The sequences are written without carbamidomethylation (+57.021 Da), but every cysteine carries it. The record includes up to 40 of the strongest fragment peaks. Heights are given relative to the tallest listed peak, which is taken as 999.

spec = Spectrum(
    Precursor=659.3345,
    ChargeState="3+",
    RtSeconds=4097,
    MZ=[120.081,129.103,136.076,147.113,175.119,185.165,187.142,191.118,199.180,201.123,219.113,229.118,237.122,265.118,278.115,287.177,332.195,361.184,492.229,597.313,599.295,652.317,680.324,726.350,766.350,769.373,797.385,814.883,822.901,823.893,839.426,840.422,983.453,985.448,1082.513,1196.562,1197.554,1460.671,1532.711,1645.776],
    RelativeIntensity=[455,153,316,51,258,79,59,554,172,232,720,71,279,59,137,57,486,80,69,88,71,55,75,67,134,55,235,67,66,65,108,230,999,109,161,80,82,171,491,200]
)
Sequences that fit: {"AFIIATYNVGEAEHVADR": "99%"}
PTMs: none
Formula: C88H134N24O28
Mass error: +0.9 ppm
Explained intensity: 71%
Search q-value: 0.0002
Measured neutral mass: 1974.982 Da
Peak assignments: y1 = 175.119, y3 = 361.184, y5 = 597.313, y6 = 726.350, y7 = 797.385, y9 = 983.453, y9++ = 492.229, y10 = 1082.513, y11 = 1196.562, y12++ = 680.324, y13 = 1460.671, y14++ = 766.350, y15++ = 822.901, b2 = 219.113, b3 = 332.195, a2 = 191.118, TY-CO internal = 237.122, TY internal = 265.118, YN internal = 278.115, imm. F = 120.081, imm. Y = 136.076, y11 iso1 = 1197.554

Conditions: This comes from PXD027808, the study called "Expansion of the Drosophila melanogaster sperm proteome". The sample material stems from Drosophila melanogaster. Proteomic analysis of sperm isolated from seminal vesicles of Drosophila melanogaster males to expand the sperm proteome. Sperm came from 7-day-old virgin and mated males, about 300 males pooled per replicate, with two biological replicates per condition planned. Experimental condition: strain: w1118; material: sperm from seminal vesicles; time: 7 days old; medium: cornmeal medium. The enzyme used for digestion was trypsin. Acquisition was done on Q Exactive.